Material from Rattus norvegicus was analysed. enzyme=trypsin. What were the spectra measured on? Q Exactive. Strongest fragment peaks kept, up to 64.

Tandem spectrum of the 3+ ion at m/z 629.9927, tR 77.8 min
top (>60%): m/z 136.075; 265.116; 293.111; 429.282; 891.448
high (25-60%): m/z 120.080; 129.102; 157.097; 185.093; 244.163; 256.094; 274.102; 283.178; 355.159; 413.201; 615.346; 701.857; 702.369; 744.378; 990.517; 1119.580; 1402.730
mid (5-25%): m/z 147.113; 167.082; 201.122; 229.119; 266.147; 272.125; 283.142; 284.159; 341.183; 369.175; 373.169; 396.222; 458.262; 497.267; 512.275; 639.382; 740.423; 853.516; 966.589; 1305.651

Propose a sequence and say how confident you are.
1. VGDTIPSVEVFEGEPGKK	99%

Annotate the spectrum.
y1 = 147.113; y4 = 429.282; y6 = 615.346; y7 = 744.378; y8 = 891.448; y9 = 990.517; y10 = 1119.580; y12 = 1305.651; y13 = 1402.730; y13^2+ = 701.857; b2 = 157.097; b3 = 272.125; b4 = 373.169; b4-H2O = 355.159; a2 = 129.102; PS-H2O internal = 167.082; PS internal = 185.093; VE-CO internal = 201.122; VE internal = 229.119; GDT-H2O internal = 256.094; PSV-H2O internal = 266.147; GDT internal = 274.102; PGK internal = 283.178; PSV internal = 284.159; PSVE internal = 413.201; PSVEV internal = 512.275; F immonium = 120.080